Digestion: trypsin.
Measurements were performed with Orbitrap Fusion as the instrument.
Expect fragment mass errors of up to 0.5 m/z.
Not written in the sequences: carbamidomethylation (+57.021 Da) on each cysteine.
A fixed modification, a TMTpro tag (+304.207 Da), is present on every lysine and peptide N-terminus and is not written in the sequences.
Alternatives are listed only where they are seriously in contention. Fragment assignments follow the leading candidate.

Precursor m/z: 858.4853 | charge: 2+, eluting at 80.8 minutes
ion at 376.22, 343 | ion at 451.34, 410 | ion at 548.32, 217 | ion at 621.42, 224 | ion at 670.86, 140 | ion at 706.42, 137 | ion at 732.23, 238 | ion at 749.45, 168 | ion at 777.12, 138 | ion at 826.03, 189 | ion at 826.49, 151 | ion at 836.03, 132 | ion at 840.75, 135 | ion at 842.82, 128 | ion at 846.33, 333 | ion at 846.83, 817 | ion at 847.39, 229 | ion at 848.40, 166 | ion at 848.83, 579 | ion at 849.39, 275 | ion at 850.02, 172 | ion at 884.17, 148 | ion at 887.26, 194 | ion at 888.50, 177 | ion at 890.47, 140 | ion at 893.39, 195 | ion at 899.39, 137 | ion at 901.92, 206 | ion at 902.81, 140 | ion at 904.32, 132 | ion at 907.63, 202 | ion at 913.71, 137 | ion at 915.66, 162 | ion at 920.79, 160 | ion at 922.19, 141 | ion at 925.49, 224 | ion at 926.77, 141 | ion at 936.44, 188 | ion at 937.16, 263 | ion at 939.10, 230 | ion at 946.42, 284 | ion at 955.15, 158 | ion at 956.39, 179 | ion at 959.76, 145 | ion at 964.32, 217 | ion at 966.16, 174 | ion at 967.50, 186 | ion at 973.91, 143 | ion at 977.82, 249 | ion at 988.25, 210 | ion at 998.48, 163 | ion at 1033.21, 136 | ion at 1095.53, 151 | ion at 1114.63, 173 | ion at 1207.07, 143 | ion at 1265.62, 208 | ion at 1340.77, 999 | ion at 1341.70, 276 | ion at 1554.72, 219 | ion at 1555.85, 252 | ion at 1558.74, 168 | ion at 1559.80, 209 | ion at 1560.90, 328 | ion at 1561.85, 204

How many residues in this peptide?
10 residues.

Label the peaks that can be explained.
451.34 y1 +K, 621.42 y3 +GL, 1114.63 y7, 1340.77 y9 +PE, 670.86 y9²⁺, 376.22 b1 +A, 1095.53 b7, 1265.62 b9 +GL, 749.45 b4 or y4, 967.50 y6 or b6, 849.39 precursor-H2O²⁺, 1341.70 y9 iso1

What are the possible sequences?
- APEFSMQGLK	0.99